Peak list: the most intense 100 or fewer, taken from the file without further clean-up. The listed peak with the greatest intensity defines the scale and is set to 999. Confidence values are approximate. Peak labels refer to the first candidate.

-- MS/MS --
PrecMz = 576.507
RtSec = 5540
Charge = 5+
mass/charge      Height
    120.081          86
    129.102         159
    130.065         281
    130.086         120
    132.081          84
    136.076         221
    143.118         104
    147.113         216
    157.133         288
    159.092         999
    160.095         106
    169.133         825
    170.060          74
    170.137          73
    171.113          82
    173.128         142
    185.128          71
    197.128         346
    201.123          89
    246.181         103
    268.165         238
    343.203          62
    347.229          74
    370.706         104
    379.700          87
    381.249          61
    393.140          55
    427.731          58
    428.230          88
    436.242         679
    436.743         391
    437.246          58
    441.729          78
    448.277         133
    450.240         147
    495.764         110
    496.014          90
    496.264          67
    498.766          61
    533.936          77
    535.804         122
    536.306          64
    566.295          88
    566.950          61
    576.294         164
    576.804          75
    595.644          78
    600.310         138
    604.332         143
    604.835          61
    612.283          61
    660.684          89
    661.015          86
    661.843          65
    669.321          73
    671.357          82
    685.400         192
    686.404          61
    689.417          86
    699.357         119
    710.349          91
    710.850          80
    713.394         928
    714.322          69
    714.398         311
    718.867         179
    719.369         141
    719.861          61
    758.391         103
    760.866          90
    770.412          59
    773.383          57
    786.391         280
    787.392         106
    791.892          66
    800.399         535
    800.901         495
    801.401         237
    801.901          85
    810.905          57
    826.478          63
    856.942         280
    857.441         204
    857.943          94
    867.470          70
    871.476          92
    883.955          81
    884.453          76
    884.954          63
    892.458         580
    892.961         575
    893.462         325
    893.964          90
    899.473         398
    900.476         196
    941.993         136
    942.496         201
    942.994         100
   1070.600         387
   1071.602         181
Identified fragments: 147.113 y1, 246.181 y2, 347.229 y3, 448.277 y4, 689.417 y6, 826.478 y7, 1070.600 y9, 535.804 y9^2, 604.332 y10^2, 661.843 y11^2, 718.867 y12^2, 800.399 y13^2, 533.936 y13^3, 856.942 y14^2, 892.458 y15^2, 941.993 y16^2, 660.684 y17^3, 201.123 b2, 713.394 b6, 899.473 b7, 450.240 b7^2, 498.766 b8^2, 773.383 b19^3, 129.102 y1-H2O, 130.086 y1-NH3, 710.349 y12-NH3^2, 791.892 y13-NH3^2, 883.955 y15-NH3^2, 441.729 b7-NH3^2, 173.128 a2, 685.400 a6, 871.476 a7, 143.118 int. VA-CO, 157.133 int. AI-CO, 169.133 int. PV-CO, 171.113 int. VA, 185.128 int. AI, 197.128 int. PV, 268.165 int. PVA, 381.249 int. PVAI, 393.140 int. YND, 120.081 imm(F), 136.076 imm(Y), 159.092 imm(W), 160.095 imm(W) 13C, 170.137 int. PV-CO 13C, 536.306 y9^2 13C, 604.835 y10^2 13C, 661.015 y17^3 13C, 686.404 a6 13C, 710.850 y12-NH3^2 13C, 714.398 b6 13C, 719.369 y12^2 13C, 800.901 y13^2 13C, 801.401 y13^2 13C2, 801.901 y13^2 13C3, 857.441 y14^2 13C, 857.943 y14^2 13C2, 884.453 y15-NH3^2 13C, 884.954 y15-NH3^2 13C2, 892.961 y15^2 13C, 893.462 y15^2 13C2, 893.964 y15^2 13C3, 900.476 b7 13C, 942.496 y16^2 13C, 942.994 y16^2 13C2, 1071.602 y9 13C
Likeliest peptide: LSLRNEWPVAIYNDHPFHQLTTVK
P(correct): 99%
Modifications: none | Molecular formula: C133H200N36O36 | Calculated monoisotopic mass: 2877.4926 Da | Intensity explained: 77% | Source protein: non-specific serine/threonine protein kinase (LOC113492874, A0A7E5VDN2) | Residues: 100-123 | Residues the ladder does not order: L1-S2, L3-E6, P16-F17

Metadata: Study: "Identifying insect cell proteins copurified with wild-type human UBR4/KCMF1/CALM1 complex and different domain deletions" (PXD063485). Derived from Trichoplusia ni. The peptides result from digestion with trypsin. Fragmentation was carried out by HCD, with Orbitrap Exploris 480 as the instrument.